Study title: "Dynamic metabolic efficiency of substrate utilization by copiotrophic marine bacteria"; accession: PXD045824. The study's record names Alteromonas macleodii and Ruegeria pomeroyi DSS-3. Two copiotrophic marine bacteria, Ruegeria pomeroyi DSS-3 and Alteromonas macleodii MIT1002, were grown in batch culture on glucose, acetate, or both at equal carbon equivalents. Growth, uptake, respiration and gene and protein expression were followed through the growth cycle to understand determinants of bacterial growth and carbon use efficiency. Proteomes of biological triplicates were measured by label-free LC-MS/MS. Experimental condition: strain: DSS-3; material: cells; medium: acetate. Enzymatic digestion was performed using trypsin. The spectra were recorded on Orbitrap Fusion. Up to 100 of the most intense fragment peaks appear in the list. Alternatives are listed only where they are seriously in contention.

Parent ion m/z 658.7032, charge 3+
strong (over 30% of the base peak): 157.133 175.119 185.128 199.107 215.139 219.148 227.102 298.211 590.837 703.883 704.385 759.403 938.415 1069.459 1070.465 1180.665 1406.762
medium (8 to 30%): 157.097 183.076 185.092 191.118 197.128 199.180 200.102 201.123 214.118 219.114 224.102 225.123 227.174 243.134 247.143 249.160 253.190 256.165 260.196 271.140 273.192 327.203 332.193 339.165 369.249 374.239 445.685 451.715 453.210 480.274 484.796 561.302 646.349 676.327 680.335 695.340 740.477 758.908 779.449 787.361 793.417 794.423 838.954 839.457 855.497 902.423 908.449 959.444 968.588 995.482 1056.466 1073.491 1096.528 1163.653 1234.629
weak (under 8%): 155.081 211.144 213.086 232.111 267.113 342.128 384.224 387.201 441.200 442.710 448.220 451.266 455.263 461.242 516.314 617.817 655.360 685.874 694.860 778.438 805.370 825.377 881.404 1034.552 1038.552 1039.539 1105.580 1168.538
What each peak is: 260.196 y_2; 374.239 y_3; 740.477 y_6; 855.497 y_7; 968.588 y_8; 484.796 y_8²⁺; 1180.665 y_10; 590.837 y_10²⁺; 655.360 y_11²⁺; 1406.762 y_12; 703.883 y_12²⁺; 838.954 y_15²⁺; 185.128 b_2; 298.211 b_3; 369.249 b_4; 1234.629 b_12; 646.349 y_11-H2O²⁺; 758.908 y_13-H2O²⁺; 759.403 y_13-NH3²⁺; 794.423 y_14-H2O²⁺; 157.133 a_2; 256.165 IAA internal; 271.140 AAQ internal; 342.128 EPD internal; 384.224 IAAQ internal; 441.200 PDID internal; 704.385 y_12²⁺ iso1; 839.457 y_15²⁺ iso1
Rank 1: ALIAAQPEPDIDRPINLK
Confidence in the match: 99%
Explained intensity: 40%
Cleavages seen: 11 of 17
Organism: Ruegeria pomeroyi
Order not fixed by the main ion series: A1-L2, A5-Q6, P9-D10, R13-I15, L17-K18
Likely co-fragmented peptide: FATSDLNDLYR [z=2] - 175.119 y_1; 219.114 b_2; 451.266 y_3; 680.335 y_5; 793.417 y_6; 908.449 y_7; 995.482 y_8; 1096.528 y_9